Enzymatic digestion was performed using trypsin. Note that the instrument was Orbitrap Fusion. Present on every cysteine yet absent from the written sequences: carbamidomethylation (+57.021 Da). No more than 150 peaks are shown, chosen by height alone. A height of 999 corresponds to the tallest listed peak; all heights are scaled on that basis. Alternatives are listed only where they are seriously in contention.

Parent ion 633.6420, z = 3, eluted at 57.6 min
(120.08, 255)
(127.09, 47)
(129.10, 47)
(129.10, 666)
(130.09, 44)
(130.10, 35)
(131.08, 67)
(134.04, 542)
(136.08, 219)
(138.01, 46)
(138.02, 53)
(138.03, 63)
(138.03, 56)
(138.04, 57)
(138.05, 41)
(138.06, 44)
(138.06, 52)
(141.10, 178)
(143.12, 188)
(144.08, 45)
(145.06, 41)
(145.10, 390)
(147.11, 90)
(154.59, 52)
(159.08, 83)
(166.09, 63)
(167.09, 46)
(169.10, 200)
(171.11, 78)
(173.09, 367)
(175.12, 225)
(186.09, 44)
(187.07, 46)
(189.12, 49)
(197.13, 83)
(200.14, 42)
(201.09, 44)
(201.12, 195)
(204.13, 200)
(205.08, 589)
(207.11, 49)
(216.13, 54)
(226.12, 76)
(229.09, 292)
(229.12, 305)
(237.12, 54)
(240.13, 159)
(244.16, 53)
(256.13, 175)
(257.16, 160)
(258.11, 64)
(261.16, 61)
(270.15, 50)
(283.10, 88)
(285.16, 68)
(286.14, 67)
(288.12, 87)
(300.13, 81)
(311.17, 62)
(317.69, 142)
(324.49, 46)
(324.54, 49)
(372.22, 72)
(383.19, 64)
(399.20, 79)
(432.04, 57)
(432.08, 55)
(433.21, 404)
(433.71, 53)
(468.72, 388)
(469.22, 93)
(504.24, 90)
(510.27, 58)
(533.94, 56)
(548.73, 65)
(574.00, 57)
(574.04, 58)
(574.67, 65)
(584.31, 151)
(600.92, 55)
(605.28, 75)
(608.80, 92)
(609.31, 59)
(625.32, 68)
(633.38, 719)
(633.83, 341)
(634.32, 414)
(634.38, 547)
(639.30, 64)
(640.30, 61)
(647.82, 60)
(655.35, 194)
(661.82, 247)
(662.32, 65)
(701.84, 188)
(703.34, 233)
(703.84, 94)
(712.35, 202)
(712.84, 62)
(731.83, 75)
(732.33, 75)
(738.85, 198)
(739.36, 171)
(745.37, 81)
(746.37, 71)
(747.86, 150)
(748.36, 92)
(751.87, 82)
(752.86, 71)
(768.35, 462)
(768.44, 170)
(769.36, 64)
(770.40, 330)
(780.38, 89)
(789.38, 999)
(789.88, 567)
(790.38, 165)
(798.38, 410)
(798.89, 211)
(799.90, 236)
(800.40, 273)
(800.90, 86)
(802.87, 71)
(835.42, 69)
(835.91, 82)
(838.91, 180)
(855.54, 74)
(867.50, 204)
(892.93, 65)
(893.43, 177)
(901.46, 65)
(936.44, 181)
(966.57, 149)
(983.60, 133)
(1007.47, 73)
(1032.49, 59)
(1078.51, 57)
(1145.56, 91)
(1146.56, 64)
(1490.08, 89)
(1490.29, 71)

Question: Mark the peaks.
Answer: y1 +D (134.04), y2 +A (205.08), b2 +TA (173.09), b3 +D (288.12), b11(2+) (548.73), b12(2+) +L (605.28), b13(2+) +I (661.82), b14(2+) +T (712.35), b15(2+) +A (747.86), b16(2+) +T (798.38), y2-18 (187.07), y3-18 (286.14), b14-18(2+) (703.34), b15-18(2+) (738.85), b16-18(2+) (789.38), b17-18(2+) (838.91), a2 (145.10), b13(2+) isotope (662.32), b14-18(2+) isotope (703.84), b14(2+) isotope (712.84), b15-18(2+) isotope (739.36), b15(2+) isotope (748.36), b16-18(2+) isotope (789.88), b16-18(2+) 2nd isotope (790.38), b16(2+) isotope (798.89)

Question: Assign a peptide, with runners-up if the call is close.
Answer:
#1 TADGDEGGKHQLITATVAD (0.99)

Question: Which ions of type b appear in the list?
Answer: b2, b3, b11, b12, b13, b14, b15 and b16.

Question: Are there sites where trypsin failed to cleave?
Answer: 1 missed, following K9.

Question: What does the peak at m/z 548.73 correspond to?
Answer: It is b11(2+) at m/z 548.73: the first 11 residues (TADGDEGGKHQ), charge 2+.

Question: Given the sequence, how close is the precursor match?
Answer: Since the calculated m/z is 633.6412, the error works out to +1.3 ppm.